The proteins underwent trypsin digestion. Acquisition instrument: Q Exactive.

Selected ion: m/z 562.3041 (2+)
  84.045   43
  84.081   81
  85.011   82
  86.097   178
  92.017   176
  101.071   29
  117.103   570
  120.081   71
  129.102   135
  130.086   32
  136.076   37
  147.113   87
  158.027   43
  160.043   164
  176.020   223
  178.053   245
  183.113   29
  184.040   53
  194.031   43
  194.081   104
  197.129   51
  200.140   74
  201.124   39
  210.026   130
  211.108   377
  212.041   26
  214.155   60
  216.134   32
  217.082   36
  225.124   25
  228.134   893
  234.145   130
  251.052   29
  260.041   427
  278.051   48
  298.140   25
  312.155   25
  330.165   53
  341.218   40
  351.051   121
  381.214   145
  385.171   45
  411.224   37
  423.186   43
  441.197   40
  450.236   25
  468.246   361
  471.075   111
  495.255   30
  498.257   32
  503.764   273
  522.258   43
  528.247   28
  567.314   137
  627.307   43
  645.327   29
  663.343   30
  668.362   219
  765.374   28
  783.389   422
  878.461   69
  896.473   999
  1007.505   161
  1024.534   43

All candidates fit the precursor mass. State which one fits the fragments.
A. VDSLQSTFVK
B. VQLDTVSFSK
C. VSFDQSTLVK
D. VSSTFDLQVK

Final answer: B, VQLDTVSFSK.

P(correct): 0.99
Marked peaks:
mz,ion
84.045,immonium Q-NH3
84.081,immonium K-NH3
86.097,immonium L/I
101.071,immonium Q
120.081,immonium F
129.102,y1-H2O
130.086,y1-NH3
147.113,y1
183.113,int(TV-H2O)
200.140,a2
201.124,int(TV)
211.108,b2-NH3
216.134,y2-H2O
217.082,int(DT)
228.134,b2
234.145,y2
312.155,int(LDT-H2O)
330.165,int(LDT)
341.218,b3
381.214,y3
450.236,y4-H2O
468.246,y4
503.764,y9-H2O++
567.314,y5
668.362,y6
765.374,y7-H2O
783.389,y7
878.461,y8-H2O
896.473,y8
1007.505,y9-NH3
1024.534,y9